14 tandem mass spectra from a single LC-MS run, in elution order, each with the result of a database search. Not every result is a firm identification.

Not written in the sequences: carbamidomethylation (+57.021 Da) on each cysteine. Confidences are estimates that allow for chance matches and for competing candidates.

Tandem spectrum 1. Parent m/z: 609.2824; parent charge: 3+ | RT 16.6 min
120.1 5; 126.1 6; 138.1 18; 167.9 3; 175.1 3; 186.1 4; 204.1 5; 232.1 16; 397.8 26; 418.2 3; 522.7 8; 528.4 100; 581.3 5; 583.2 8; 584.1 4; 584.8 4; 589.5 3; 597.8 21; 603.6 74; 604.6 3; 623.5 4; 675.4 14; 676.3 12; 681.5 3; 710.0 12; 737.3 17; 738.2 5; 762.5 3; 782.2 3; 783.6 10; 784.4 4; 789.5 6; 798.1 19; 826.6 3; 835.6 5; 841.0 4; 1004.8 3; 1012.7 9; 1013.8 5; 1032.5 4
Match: QDFGGRQNEGRYGEGR, 90%
Theoretical neutral mass: 1824.8252 Da
Ion assignments:
120.1 5 <immonium F>; 126.1 6 <unassigned>; 138.1 18 <unassigned>; 167.9 3 <unassigned>; 175.1 3 <y1+>; 186.1 4 <unassigned>; 204.1 5 <unassigned>; 232.1 16 <y2+>; 397.8 26 <y7++>; 418.2 3 <y4+>; 522.7 8 <unassigned>; 528.4 100 <y14+++>; 581.3 5 <y5+>; 583.2 8 <y10++>; 584.1 4 <unassigned>; 584.8 4 <unassigned>; 589.5 3 <unassigned>; 597.8 21 <unassigned>; 603.6 74 <precursor-H2O+++>; 604.6 3 <unassigned>; 623.5 4 <b11++>; 675.4 14 <unassigned>; 676.3 12 <unassigned>; 681.5 3 <unassigned>; 710.0 12 <unassigned>; 737.3 17 <y6+>; 738.2 5 <y6+ isotope>; 762.5 3 <unassigned>; 782.2 3 <unassigned>; 783.6 10 <unassigned>; 784.4 4 <unassigned>; 789.5 6 <unassigned>; 798.1 19 <b14++>; 826.6 3 <b15++>; 835.6 5 <unassigned>; 841.0 4 <unassigned>; 1004.8 3 <unassigned>; 1012.7 9 <unassigned>; 1013.8 5 <unassigned>; 1032.5 4 <b9+>

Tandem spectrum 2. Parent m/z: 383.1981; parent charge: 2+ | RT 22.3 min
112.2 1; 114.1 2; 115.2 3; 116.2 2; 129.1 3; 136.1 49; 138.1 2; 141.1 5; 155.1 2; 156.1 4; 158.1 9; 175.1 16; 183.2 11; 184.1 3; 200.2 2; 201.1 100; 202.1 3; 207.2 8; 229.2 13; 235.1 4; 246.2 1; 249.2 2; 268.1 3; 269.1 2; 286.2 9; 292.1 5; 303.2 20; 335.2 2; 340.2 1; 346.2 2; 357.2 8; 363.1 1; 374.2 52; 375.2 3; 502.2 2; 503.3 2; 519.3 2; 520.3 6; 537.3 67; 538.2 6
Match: DLYAGAR, 90%
Theoretical neutral mass: 764.3817 Da
Ion assignments:
112.2 1 <unassigned>; 114.1 2 <unassigned>; 115.2 3 <unassigned>; 116.2 2 <unassigned>; 129.1 3 <unassigned>; 136.1 49 <immonium Y>; 138.1 2 <unassigned>; 141.1 5 <unassigned>; 155.1 2 <unassigned>; 156.1 4 <unassigned>; 158.1 9 <y1-NH3+>; 175.1 16 <y1+>; 183.2 11 <unassigned>; 184.1 3 <unassigned>; 200.2 2 <unassigned>; 201.1 100 <a2+>; 202.1 3 <unassigned>; 207.2 8 <unassigned>; 229.2 13 <b2+>; 235.1 4 <unassigned>; 246.2 1 <y2+>; 249.2 2 <unassigned>; 268.1 3 <unassigned>; 269.1 2 <unassigned>; 286.2 9 <y3-NH3+>; 292.1 5 <unassigned>; 303.2 20 <y3+>; 335.2 2 <unassigned>; 340.2 1 <unassigned>; 346.2 2 <unassigned>; 357.2 8 <y4-NH3+>; 363.1 1 <unassigned>; 374.2 52 <unassigned>; 375.2 3 <unassigned>; 502.2 2 <b5-H2O+>; 503.3 2 <unassigned>; 519.3 2 <unassigned>; 520.3 6 <unassigned>; 537.3 67 <y5+>; 538.2 6 <y5+ isotope>

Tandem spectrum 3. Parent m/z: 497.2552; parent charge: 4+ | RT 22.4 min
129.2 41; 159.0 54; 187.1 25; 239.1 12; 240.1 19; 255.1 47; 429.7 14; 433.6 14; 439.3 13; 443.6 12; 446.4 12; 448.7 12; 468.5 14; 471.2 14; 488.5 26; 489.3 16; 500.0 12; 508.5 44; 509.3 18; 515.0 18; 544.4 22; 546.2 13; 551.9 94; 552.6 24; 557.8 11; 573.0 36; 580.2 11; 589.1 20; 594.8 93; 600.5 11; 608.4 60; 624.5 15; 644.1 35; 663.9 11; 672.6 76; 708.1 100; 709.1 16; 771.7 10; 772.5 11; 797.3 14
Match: VLNESASAAAMLALEPGADR, 50%
Ion assignments:
129.2 41 <unassigned>; 159.0 54 <unassigned>; 187.1 25 <unassigned>; 239.1 12 <unassigned>; 240.1 19 <unassigned>; 255.1 47 <unassigned>; 429.7 14 <unassigned>; 433.6 14 <unassigned>; 439.3 13 <b4-NH3+>; 443.6 12 <unassigned>; 446.4 12 <unassigned>; 448.7 12 <b10-H2O++>; 468.5 14 <unassigned>; 471.2 14 <unassigned>; 488.5 26 <unassigned>; 489.3 16 <unassigned>; 500.0 12 <unassigned>; 508.5 44 <unassigned>; 509.3 18 <unassigned>; 515.0 18 <unassigned>; 544.4 22 <unassigned>; 546.2 13 <unassigned>; 551.9 94 <unassigned>; 552.6 24 <unassigned>; 557.8 11 <unassigned>; 573.0 36 <unassigned>; 580.2 11 <b12++>; 589.1 20 <unassigned>; 594.8 93 <unassigned>; 600.5 11 <unassigned>; 608.4 60 <unassigned>; 624.5 15 <unassigned>; 644.1 35 <unassigned>; 663.9 11 <unassigned>; 672.6 76 <unassigned>; 708.1 100 <unassigned>; 709.1 16 <unassigned>; 771.7 10 <unassigned>; 772.5 11 <b8+>; 797.3 14 <unassigned>

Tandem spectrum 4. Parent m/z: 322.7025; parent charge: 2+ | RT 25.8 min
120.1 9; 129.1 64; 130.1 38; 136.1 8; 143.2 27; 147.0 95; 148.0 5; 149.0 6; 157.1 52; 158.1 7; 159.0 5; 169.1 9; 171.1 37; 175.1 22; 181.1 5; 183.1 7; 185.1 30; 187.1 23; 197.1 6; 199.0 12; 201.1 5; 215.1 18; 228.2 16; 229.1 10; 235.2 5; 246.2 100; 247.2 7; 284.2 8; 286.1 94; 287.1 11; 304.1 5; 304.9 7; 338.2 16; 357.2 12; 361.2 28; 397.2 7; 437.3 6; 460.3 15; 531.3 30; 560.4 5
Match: not identified

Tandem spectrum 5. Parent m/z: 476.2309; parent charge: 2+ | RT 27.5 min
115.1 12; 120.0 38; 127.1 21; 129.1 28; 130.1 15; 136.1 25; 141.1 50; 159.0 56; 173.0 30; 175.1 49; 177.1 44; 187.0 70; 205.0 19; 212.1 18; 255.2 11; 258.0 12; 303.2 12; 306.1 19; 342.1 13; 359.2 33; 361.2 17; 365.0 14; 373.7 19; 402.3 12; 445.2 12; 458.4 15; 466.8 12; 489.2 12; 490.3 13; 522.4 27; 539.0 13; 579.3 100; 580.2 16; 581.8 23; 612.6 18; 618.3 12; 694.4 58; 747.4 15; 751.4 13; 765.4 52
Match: ADADGYALR, 98%
Theoretical neutral mass: 950.4458 Da
Ion assignments:
115.1 12 <unassigned>; 120.0 38 <unassigned>; 127.1 21 <unassigned>; 129.1 28 <unassigned>; 130.1 15 <unassigned>; 136.1 25 <immonium Y>; 141.1 50 <unassigned>; 159.0 56 <a2+>; 173.0 30 <unassigned>; 175.1 49 <y1+>; 177.1 44 <unassigned>; 187.0 70 <b2+>; 205.0 19 <unassigned>; 212.1 18 <unassigned>; 255.2 11 <unassigned>; 258.0 12 <b3+>; 303.2 12 <unassigned>; 306.1 19 <unassigned>; 342.1 13 <unassigned>; 359.2 33 <y3+>; 361.2 17 <unassigned>; 365.0 14 <unassigned>; 373.7 19 <unassigned>; 402.3 12 <unassigned>; 445.2 12 <unassigned>; 458.4 15 <unassigned>; 466.8 12 <unassigned>; 489.2 12 <unassigned>; 490.3 13 <unassigned>; 522.4 27 <y4+>; 539.0 13 <unassigned>; 579.3 100 <y5+>; 580.2 16 <y5+ isotope>; 581.8 23 <unassigned>; 612.6 18 <unassigned>; 618.3 12 <unassigned>; 694.4 58 <y6+>; 747.4 15 <y7-H2O+>; 751.4 13 <unassigned>; 765.4 52 <y7+>

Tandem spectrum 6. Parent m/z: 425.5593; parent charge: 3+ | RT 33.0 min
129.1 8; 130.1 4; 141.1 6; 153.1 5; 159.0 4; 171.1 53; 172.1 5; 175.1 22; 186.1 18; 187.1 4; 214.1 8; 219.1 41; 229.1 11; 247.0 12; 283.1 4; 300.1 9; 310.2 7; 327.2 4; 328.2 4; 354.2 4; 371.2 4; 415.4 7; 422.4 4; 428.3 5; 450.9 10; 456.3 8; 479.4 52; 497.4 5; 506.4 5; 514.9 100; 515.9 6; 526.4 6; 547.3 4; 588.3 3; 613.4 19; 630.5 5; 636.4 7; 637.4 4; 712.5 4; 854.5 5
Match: DMAGGNVSVIRR, 98%
Theoretical neutral mass: 1273.6561 Da
Ion assignments:
129.1 8 <unassigned>; 130.1 4 <unassigned>; 141.1 6 <unassigned>; 153.1 5 <unassigned>; 159.0 4 <unassigned>; 171.1 53 <unassigned>; 172.1 5 <unassigned>; 175.1 22 <y1+>; 186.1 18 <unassigned>; 187.1 4 <unassigned>; 214.1 8 <unassigned>; 219.1 41 <a2+>; 229.1 11 <b2-H2O+>; 247.0 12 <b2+>; 283.1 4 <unassigned>; 300.1 9 <b3-H2O+>; 310.2 7 <unassigned>; 327.2 4 <unassigned>; 328.2 4 <unassigned>; 354.2 4 <unassigned>; 371.2 4 <unassigned>; 415.4 7 <unassigned>; 422.4 4 <y7++>; 428.3 5 <unassigned>; 450.9 10 <y8++>; 456.3 8 <unassigned>; 479.4 52 <y9++>; 497.4 5 <unassigned>; 506.4 5 <unassigned>; 514.9 100 <y10++>; 515.9 6 <unassigned>; 526.4 6 <y4-NH3+>; 547.3 4 <unassigned>; 588.3 3 <unassigned>; 613.4 19 <y5-NH3+>; 630.5 5 <y5+>; 636.4 7 <unassigned>; 637.4 4 <unassigned>; 712.5 4 <y6-NH3+>; 854.5 5 <unassigned>

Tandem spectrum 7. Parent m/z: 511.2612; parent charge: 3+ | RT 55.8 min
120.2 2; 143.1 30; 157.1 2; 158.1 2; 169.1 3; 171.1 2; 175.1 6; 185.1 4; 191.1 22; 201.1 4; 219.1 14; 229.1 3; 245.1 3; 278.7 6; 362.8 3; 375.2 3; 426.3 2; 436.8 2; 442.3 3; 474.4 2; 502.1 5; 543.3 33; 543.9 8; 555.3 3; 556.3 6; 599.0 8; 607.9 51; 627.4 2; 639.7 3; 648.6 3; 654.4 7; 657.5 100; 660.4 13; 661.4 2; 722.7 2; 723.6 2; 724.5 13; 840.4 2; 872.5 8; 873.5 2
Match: SMVEGRPDWVISR, 98%
Theoretical neutral mass: 1530.7613 Da
Ion assignments:
120.2 2 <unassigned>; 143.1 30 <unassigned>; 157.1 2 <y1-H2O+>; 158.1 2 <unassigned>; 169.1 3 <unassigned>; 171.1 2 <unassigned>; 175.1 6 <y1+>; 185.1 4 <unassigned>; 191.1 22 <a2+>; 201.1 4 <b2-H2O+>; 219.1 14 <b2+>; 229.1 3 <unassigned>; 245.1 3 <y2-NH3+>; 278.7 6 <unassigned>; 362.8 3 <unassigned>; 375.2 3 <y3+>; 426.3 2 <unassigned>; 436.8 2 <unassigned>; 442.3 3 <unassigned>; 474.4 2 <y4+>; 502.1 5 <unassigned>; 543.3 33 <y9++>; 543.9 8 <unassigned>; 555.3 3 <unassigned>; 556.3 6 <unassigned>; 599.0 8 <y10-H2O++>; 607.9 51 <y10++>; 627.4 2 <unassigned>; 639.7 3 <unassigned>; 648.6 3 <unassigned>; 654.4 7 <unassigned>; 657.5 100 <y11++>; 660.4 13 <y5+>; 661.4 2 <y5+ isotope>; 722.7 2 <unassigned>; 723.6 2 <unassigned>; 724.5 13 <unassigned>; 840.4 2 <unassigned>; 872.5 8 <y7+ or b8+>; 873.5 2 <unassigned>

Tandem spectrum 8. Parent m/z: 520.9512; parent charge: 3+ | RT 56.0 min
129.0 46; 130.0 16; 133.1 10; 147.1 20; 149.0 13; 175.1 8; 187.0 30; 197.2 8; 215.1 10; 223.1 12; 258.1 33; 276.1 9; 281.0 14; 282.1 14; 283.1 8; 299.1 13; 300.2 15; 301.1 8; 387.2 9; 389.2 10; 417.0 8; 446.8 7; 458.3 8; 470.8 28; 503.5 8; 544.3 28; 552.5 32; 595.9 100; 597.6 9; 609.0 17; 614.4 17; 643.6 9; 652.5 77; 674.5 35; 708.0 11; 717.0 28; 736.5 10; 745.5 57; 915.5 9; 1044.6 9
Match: AGELSYGRIPQLEK, 99%
Theoretical neutral mass: 1559.8308 Da
Ion assignments:
129.0 46 <b2+>; 130.0 16 <unassigned>; 133.1 10 <unassigned>; 147.1 20 <y1+>; 149.0 13 <unassigned>; 175.1 8 <unassigned>; 187.0 30 <unassigned>; 197.2 8 <unassigned>; 215.1 10 <unassigned>; 223.1 12 <unassigned>; 258.1 33 <b3+>; 276.1 9 <y2+>; 281.0 14 <unassigned>; 282.1 14 <unassigned>; 283.1 8 <unassigned>; 299.1 13 <unassigned>; 300.2 15 <unassigned>; 301.1 8 <unassigned>; 387.2 9 <unassigned>; 389.2 10 <y3+>; 417.0 8 <unassigned>; 446.8 7 <unassigned>; 458.3 8 <b5+>; 470.8 28 <y8++>; 503.5 8 <unassigned>; 544.3 28 <unassigned>; 552.5 32 <y9++>; 595.9 100 <y10++>; 597.6 9 <unassigned>; 609.0 17 <unassigned>; 614.4 17 <y5+>; 643.6 9 <b12++ or y11-H2O++>; 652.5 77 <y11++>; 674.5 35 <unassigned>; 708.0 11 <b13++ or y12-H2O++>; 717.0 28 <y12++>; 736.5 10 <y13-H2O++>; 745.5 57 <y13++>; 915.5 9 <unassigned>; 1044.6 9 <b10+>

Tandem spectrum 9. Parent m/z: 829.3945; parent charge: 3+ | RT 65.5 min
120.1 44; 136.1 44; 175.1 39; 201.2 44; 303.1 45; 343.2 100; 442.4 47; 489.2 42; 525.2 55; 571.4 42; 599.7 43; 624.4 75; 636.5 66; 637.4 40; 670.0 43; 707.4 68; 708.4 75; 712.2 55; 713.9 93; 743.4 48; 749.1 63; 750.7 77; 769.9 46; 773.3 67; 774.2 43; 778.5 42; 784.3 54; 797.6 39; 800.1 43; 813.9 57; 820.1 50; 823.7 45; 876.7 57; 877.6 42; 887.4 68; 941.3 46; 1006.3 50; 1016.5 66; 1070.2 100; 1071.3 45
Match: no confident match

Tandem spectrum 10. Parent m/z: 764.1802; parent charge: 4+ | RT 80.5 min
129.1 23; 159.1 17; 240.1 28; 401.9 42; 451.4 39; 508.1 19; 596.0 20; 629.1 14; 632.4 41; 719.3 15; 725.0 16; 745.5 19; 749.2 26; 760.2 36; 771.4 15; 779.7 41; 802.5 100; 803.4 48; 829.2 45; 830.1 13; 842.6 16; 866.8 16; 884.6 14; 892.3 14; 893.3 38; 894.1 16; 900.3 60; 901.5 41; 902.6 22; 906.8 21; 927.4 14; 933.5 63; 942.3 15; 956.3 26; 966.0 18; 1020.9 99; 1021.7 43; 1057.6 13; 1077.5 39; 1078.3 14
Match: not identified

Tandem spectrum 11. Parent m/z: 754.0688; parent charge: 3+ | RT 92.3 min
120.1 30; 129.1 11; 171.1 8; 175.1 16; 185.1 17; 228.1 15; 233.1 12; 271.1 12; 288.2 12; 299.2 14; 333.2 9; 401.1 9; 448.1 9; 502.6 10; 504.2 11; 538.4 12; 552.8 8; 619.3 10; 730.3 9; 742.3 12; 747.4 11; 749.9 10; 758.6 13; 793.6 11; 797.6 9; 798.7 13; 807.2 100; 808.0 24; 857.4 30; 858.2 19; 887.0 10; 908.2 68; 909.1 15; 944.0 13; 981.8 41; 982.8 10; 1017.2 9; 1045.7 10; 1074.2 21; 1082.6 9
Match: IGGAFTTPPTLAEWYPNRLR, 99%
Theoretical neutral mass: 2259.1800 Da
Ion assignments:
120.1 30 <immonium F>; 129.1 11 <unassigned>; 171.1 8 <b2+>; 175.1 16 <y1+>; 185.1 17 <unassigned>; 228.1 15 <b3+>; 233.1 12 <unassigned>; 271.1 12 <y2-NH3+ or a4+>; 288.2 12 <y2+>; 299.2 14 <b4+>; 333.2 9 <unassigned>; 401.1 9 <unassigned>; 448.1 9 <unassigned>; 502.6 10 <unassigned>; 504.2 11 <unassigned>; 538.4 12 <y13+++>; 552.8 8 <unassigned>; 619.3 10 <unassigned>; 730.3 9 <unassigned>; 742.3 12 <unassigned>; 747.4 11 <unassigned>; 749.9 10 <unassigned>; 758.6 13 <y12++>; 793.6 11 <unassigned>; 797.6 9 <unassigned>; 798.7 13 <unassigned>; 807.2 100 <y13++>; 808.0 24 <unassigned>; 857.4 30 <y14++>; 858.2 19 <unassigned>; 887.0 10 <unassigned>; 908.2 68 <y15++>; 909.1 15 <unassigned>; 944.0 13 <unassigned>; 981.8 41 <y16++>; 982.8 10 <unassigned>; 1017.2 9 <y17++>; 1045.7 10 <y18++>; 1074.2 21 <y19++>; 1082.6 9 <unassigned>

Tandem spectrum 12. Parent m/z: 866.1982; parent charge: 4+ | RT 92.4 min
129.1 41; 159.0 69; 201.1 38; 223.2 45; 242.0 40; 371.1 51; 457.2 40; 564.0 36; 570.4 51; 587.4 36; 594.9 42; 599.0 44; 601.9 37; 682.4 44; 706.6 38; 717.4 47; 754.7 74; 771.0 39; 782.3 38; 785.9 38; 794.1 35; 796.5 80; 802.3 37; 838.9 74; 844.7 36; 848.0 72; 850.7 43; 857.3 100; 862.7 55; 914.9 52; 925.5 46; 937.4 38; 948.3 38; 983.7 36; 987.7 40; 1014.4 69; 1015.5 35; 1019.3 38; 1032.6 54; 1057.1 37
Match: none found

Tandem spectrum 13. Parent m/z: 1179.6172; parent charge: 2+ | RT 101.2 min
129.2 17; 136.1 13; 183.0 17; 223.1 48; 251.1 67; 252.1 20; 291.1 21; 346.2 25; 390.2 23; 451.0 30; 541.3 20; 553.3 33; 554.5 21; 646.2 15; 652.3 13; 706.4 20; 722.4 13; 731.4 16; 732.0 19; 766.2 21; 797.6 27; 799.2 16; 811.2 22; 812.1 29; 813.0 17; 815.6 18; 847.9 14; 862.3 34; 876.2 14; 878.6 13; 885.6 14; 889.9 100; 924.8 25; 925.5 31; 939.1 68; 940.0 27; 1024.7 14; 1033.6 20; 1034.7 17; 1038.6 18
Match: no reliable match

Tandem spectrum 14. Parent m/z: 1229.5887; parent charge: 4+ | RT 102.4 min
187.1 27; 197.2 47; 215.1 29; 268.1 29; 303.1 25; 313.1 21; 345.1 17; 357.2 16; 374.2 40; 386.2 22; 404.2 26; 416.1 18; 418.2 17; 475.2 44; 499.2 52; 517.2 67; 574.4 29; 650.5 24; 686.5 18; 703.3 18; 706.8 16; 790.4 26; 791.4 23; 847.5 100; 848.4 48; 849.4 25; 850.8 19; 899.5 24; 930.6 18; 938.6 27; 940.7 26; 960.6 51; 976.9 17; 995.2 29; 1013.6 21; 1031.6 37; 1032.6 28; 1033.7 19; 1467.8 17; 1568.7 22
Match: unassigned

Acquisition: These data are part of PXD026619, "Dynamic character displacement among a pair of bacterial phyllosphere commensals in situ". The study covers Rhizobium sp. Leaf68 and Sphingomonas sp. Leaf257. Cell pellets lysed in urea with sonication, reduced, alkylated, trypsin digested, C18 desalted; analysed by nanoUPLC on Orbitrap Fusion Tribrid, 3% ACN/0.1% FA resolubilization. The peptides come from proteins digested with trypsin. Mass spectrometer Orbitrap Fusion, fragmentation HCD. Fragment tolerance: 0.5 m/z.